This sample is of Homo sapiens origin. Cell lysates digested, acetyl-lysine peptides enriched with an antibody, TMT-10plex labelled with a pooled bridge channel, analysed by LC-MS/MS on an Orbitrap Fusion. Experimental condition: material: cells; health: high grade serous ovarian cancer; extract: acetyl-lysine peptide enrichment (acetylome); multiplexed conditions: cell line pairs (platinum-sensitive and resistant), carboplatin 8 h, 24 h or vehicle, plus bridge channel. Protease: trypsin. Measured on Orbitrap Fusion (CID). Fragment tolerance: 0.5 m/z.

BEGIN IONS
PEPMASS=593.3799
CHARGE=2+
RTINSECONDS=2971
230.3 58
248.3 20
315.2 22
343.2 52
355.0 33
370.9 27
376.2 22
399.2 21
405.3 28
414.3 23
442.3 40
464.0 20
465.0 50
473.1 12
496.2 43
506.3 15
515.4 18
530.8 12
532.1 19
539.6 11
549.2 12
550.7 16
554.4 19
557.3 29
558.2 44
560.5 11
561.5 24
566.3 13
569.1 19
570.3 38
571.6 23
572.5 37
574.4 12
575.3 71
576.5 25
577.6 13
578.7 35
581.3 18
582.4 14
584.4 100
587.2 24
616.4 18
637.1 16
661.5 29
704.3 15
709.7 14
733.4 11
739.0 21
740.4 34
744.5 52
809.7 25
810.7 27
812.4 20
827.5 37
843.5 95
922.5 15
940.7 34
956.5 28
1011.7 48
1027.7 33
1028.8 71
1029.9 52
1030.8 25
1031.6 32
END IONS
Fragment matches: {"y5": 616.4, "y6 +Q": 744.5, "y7 +V": 843.5, "b1 +[+229.1629]-L": 343.2, "b2 +V": 442.3, "b3 +Q": 570.3, "b4 +K[+42.0106]": 740.4, "b4++": 370.9, "b5 +S": 827.5, "b6 +L": 940.7, "b7 +A": 1011.7, "b6-H2O": 922.5, "a1": 315.2, "a2": 414.3, "prec-H2O++": 584.4}
Matches:
1) [+229.1629]-LVQK[+42.0106]SLAR (almost certain, 99%)
Molecular formula: C50[13C]4H97N14[15N]O14
Monoisotopic mass: 1184.7444 Da
Error: +0.7 ppm
Share of listed intensity explained: 33%
Cleavages seen: 7 of 7
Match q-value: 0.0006
From protein: Hydroxymethylglutaryl-CoA synthase, cytoplasmic (HMGCS1, Q01581)
Protein positions: 270-277
Taxon: Homo sapiens
Neutral mass: 1184.745 Da